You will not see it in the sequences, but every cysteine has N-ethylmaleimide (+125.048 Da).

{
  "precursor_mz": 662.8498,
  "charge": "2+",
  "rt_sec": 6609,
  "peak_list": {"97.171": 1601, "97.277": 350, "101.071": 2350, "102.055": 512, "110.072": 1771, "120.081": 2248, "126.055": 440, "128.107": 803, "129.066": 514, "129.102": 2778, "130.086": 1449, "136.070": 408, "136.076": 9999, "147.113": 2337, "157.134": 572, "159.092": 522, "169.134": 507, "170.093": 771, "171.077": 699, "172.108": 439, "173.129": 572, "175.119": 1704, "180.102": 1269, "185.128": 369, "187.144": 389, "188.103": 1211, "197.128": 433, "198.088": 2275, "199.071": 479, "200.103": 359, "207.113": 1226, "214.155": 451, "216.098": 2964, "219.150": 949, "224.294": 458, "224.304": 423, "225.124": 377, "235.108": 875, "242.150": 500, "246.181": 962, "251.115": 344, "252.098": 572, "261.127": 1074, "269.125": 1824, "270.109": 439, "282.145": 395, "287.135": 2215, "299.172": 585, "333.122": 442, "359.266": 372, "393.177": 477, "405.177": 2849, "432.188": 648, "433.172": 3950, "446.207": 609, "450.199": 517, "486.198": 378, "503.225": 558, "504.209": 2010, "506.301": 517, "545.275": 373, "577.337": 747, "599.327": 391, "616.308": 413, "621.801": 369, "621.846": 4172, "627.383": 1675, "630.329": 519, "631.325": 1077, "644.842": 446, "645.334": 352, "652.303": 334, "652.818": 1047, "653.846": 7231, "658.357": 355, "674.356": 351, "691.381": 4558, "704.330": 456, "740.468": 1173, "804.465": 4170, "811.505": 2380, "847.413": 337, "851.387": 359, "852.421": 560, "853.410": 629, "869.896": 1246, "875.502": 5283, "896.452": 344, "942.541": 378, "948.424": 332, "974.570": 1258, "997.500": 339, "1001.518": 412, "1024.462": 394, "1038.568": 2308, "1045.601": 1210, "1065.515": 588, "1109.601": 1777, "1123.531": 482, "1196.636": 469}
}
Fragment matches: y1 +K 147.113, y2 +V 246.181, y3 +L 359.266, y4 +M[Oxidation] 506.301, y5 +A 577.337, y6 +N 691.381, y7 +I 804.465, y8 +A 875.502, y9 +Y 1038.568, y10 +A 1109.601, y11 +S 1196.636, b2 +QS 216.098, b3 +A 287.135, b4 +Y 450.199, y1-H2O 129.102, y1-NH3 130.086, y6-CH4SO 627.383, y6-NH3 674.356, y7-CH4SO 740.468, y8-CH4SO 811.505, y9-CH4SO 974.570, y10-CH4SO 1045.601, b2-H2O 198.088, b2-NH3 199.071, b3-H2O 269.125, b3-NH3 270.109, b4-H2O 432.188, b4-NH3 433.172, b5-H2O 503.225, b5-NH3 504.209, b6-H2O 616.308, b9-H2O 948.424, a1 101.071, a2 188.103, precursor-H2O 2+ 653.846, internal AI-CO 157.134, internal AI 185.128, internal AY-CO 207.113, internal AY 235.108, internal M[Oxidation]L 261.127, internal AIN 299.172, internal NAM[Oxidation] 333.122, internal SAYA 393.177, internal INAM[Oxidation] 446.207, immonium Y 136.076
Proposed peptide: QSAYAINAM[Oxidation]LVK (very high, 99%)
Modified residues: oxidation on M9
Precursor mass error: -0.5 ppm
Matched intensity: 67%
From protein: Metastasis-associated protein MTA3 (MTA1-like, A0A0B4KG70)
Location: 623-634
Protein's organism: Drosophila melanogaster
Observed mass: 1323.685 Da
Order not shown by the fragments: none

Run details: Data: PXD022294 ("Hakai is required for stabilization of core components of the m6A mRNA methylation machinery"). Species: Drosophila melanogaster. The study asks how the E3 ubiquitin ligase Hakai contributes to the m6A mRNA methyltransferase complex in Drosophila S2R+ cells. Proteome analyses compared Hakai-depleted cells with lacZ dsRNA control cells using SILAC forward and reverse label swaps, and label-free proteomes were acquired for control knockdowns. The peptides come from proteins digested with trypsin. Acquisition details: instrument Q Exactive Plus, fragmentation HCD.